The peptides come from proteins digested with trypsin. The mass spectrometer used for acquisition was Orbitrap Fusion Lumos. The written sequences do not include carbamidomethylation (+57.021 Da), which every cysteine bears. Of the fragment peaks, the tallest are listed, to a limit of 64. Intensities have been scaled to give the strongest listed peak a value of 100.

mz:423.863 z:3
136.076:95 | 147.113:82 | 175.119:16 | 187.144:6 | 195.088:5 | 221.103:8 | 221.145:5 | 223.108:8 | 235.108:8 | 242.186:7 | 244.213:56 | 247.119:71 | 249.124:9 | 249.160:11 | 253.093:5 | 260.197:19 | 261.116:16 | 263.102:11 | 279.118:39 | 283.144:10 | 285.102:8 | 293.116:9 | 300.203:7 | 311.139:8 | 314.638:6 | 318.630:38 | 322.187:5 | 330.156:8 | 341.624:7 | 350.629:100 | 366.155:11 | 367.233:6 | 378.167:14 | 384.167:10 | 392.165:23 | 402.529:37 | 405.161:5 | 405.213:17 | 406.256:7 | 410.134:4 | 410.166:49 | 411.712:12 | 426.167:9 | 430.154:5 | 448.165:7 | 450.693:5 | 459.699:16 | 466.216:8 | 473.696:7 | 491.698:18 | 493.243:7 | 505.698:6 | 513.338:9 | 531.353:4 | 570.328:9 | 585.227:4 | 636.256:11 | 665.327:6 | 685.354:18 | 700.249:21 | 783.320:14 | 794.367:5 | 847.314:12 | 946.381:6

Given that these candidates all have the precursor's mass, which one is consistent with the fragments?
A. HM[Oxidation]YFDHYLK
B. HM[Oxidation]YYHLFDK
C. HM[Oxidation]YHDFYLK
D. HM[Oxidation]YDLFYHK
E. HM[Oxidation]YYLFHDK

It is C, HM[Oxidation]YHDFYLK. Matched b and y ions stand at 8 for A, 5 for B, 14 for C, 5 for D and 5 for E.

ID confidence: near certain, 99%
Ions assigned: {"136.076": "immonium Y", "147.113": "y1", "221.103": "b2-CH4SO", "242.186": "y2-H2O", "260.197": "y2", "285.102": "b2", "293.116": "b4^2", "341.624": "b5-H2O^2", "350.629": "b5^2", "384.167": "b3-CH4SO", "402.529": "parent-CH4SO^3", "411.712": "y6^2", "426.167": "DFY internal", "430.154": "b3-H2O", "448.165": "b3", "493.243": "y7^2", "505.698": "b7^2", "570.328": "y4", "585.227": "b4", "636.256": "b5-CH4SO", "685.354": "y5", "700.249": "b5", "783.320": "b6-CH4SO", "847.314": "b6", "946.381": "b7-CH4SO"}